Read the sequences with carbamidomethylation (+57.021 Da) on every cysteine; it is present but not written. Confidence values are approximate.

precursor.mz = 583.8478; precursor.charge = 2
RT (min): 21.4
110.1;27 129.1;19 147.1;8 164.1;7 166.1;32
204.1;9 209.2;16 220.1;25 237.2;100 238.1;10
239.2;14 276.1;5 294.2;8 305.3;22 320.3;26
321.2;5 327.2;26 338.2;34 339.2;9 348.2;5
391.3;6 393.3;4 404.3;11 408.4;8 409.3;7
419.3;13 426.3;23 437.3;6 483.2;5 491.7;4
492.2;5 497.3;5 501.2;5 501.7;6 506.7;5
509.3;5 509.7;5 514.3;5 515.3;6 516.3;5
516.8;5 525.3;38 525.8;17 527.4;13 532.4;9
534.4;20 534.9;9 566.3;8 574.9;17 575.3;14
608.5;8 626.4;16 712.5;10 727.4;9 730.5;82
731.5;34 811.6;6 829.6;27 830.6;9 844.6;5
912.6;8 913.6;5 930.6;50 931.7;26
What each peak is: y1 (147.1); y2 (204.1); y3 (305.3); y4 (404.3); y5 (532.4); y7 (730.5); y8 (829.6); y9 (930.6); b2 (237.2); b3 (338.2); b4 (437.3); b5 (534.4); y1-H2O (129.1); y5-NH3 (515.3); y7-H2O (712.5); y8-H2O (811.6); y9-H2O (912.6); y10-H2O 2+ (525.3); b3-H2O (320.3); b4-H2O (419.3); b8-H2O (844.6); a2 (209.2); precursor-H2O 2+ (574.9); Imm-H (110.1); y7 M+1 (731.5); y8 M+1 (830.6); y9 M+1 (931.7)
Possible sequences:
* VHTVPTKVTGK (99%)
Intensity explained: 64% | Protein: Small ribosomal subunit protein uS5 (CHLRE_01g039250v5, A0A2K3E794) | Residues: 175-185 | Measured neutral mass: 1165.681 Da | Order not shown by the fragments: V1-H2

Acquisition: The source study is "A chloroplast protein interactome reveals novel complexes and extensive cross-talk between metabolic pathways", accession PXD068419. Source species: Chlamydomonas reinhardtii. Experimental condition: material: cells; genotype: expressing Venus-3xFLAG-tagged chloroplast protein; treatment: anti-FLAG affinity purification; medium: TP medium, air bubbling, 150 umol photons m-2 s-1 light; extract: FLAG pull-down eluate, in-gel tryptic digest. Proteins were cut into peptides with trypsin. Instrument of acquisition: Orbitrap Fusion Lumos. The fragment scans are low resolution (about ±0.5 m/z).